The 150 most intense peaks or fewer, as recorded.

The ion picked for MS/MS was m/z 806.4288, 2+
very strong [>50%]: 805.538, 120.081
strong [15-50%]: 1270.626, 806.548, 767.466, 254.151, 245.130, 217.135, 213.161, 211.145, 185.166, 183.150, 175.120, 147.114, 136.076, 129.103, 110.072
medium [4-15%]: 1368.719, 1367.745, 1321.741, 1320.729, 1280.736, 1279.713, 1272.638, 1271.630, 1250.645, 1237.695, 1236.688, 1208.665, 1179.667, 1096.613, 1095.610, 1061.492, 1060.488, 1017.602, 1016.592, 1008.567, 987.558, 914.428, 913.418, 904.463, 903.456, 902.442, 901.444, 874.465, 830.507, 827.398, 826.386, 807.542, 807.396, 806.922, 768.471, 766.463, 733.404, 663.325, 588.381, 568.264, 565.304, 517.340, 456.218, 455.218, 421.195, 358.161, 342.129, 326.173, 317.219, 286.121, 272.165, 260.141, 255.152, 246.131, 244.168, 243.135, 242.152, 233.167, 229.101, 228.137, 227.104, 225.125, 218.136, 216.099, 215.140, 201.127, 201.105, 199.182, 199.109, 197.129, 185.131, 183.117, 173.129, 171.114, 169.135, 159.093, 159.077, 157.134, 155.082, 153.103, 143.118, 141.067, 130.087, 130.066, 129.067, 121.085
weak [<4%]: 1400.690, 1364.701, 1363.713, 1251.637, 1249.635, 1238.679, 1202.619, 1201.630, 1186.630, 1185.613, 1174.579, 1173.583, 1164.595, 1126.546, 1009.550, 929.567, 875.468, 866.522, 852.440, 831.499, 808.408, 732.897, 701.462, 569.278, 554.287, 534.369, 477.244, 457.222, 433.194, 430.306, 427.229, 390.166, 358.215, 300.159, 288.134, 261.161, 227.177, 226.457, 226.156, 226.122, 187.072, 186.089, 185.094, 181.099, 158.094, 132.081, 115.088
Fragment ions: 147.114 (y1+ +K) | 317.219 (y3+ +GL) | 430.306 (y4+ +L) | 517.340 (y5+ +S) | 588.381 (y6+ +A) | 701.462 (y7+ +I) | 830.507 (y8+ +E) | 929.567 (y9+ +V) | 1016.592 (y10+ +S) | 1179.667 (y11+ +Y) | 1236.688 (y12+ +G) | 1367.745 (y13+ +M) | 732.897 (y14++ +P) | 245.130 (b2+ +FP) | 433.194 (b4+ +MG) | 129.103 (y1-H2O+) | 130.087 (y1-NH3+) | 358.161 (b3-H2O+) | 217.135 (a2+) | 254.151 (IAS-H2O internal) | 272.165 (IAS internal) | 286.121 (PMG internal) | 120.081 (F immonium) | 136.076 (Y immonium) | 121.085 (F immonium iso1) | 218.136 (a2+ iso1) | 246.131 (b2+ iso1) | 255.152 (IAS-H2O internal iso1) | 733.404 (y14++ iso1) | 1017.602 (y10+ iso1) | 1237.695 (y12+ iso1)
Rank 1: FPMGYSVEIASLGLK (high)
Mods: none | Chemical formula: C75H118N16O21S | Calculated mass: 1610.8378 Da | Precursor mass error: +3.2 ppm | Intensity explained: 28% | Cleavages seen: 13 of 14 | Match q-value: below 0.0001 | Residues whose order the peaks leave open: G13-L14

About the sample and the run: The proteins underwent trypsin digestion. Ion dissociation was performed by HCD.